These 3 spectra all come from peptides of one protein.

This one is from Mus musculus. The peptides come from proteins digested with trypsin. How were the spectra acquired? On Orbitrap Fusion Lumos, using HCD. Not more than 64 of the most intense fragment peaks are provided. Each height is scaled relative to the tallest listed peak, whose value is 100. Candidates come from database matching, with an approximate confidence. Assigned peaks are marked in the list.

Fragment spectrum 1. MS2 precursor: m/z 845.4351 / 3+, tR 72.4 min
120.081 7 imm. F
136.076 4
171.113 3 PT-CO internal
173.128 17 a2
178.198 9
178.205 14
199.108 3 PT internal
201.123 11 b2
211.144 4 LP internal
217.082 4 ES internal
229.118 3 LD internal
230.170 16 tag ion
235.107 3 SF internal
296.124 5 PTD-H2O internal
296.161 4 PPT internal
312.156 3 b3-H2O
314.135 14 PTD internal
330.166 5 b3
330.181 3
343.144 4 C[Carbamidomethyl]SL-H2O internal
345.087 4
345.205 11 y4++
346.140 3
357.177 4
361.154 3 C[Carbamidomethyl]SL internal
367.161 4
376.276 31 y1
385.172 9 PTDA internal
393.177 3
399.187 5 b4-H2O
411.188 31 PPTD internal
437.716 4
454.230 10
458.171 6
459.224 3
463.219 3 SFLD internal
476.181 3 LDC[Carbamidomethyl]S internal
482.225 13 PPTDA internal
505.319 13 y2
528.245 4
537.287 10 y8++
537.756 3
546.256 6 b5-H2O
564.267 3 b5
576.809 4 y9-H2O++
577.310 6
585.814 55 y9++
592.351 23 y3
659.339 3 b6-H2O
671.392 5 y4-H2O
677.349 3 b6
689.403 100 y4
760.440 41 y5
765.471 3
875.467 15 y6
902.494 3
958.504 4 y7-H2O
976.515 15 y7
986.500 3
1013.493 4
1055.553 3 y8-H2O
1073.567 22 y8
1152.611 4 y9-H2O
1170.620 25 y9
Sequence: SLESFLDC[Carbamidomethyl]SLVLPPTDAPSEK[TMT6plex]
Assignment confidence: 0.99
Competing matches: none

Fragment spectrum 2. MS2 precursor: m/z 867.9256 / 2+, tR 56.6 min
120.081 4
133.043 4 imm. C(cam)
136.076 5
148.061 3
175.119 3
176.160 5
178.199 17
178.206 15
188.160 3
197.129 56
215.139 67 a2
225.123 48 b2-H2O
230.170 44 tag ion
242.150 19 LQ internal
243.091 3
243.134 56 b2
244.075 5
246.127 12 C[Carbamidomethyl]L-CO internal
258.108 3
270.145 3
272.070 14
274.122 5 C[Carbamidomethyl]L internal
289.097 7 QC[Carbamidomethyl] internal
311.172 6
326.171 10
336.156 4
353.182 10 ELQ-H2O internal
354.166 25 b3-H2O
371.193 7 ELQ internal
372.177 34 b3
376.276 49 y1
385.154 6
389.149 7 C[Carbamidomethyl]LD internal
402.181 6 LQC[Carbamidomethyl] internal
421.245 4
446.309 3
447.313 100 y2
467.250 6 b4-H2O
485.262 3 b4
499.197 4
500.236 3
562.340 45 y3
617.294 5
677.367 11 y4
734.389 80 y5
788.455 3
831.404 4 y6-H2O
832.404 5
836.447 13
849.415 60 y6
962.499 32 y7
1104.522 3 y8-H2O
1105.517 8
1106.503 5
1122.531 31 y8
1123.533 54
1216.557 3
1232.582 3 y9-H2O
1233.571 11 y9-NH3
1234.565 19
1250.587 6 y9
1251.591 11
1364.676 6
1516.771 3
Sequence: ELELQC[Carbamidomethyl]LDGDDAK[TMT6plex]
Assignment confidence: 0.99
Competing matches: none

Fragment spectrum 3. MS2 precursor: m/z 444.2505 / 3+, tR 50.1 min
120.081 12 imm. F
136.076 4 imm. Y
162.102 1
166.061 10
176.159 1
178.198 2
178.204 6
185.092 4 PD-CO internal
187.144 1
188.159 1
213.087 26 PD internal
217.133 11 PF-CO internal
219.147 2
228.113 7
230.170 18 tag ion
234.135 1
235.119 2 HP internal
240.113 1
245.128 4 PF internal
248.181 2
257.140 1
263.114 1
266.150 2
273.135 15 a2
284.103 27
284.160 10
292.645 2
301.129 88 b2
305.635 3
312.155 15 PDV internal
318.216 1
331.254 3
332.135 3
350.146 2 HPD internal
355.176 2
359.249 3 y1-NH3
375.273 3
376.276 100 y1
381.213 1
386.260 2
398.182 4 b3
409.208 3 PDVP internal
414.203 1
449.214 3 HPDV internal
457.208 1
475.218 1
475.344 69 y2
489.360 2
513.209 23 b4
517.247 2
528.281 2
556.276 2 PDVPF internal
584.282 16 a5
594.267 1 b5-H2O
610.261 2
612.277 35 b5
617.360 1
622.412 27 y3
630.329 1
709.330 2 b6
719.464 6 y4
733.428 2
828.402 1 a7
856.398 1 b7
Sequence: YHPDVPFVK[TMT6plex]
Assignment confidence: 0.99
Competing matches: none

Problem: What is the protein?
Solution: Band 3 anion transport protein (Slc4a1, P04919).

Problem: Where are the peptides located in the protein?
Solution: SLESFLDCSLVLPPTDAPSEK (323-343), YHPDVPFVK (836-844), ELELQCLDGDDAK (898-910).

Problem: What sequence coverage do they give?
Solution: Of the 929 residues in the protein, the peptides cover 43, or 5%.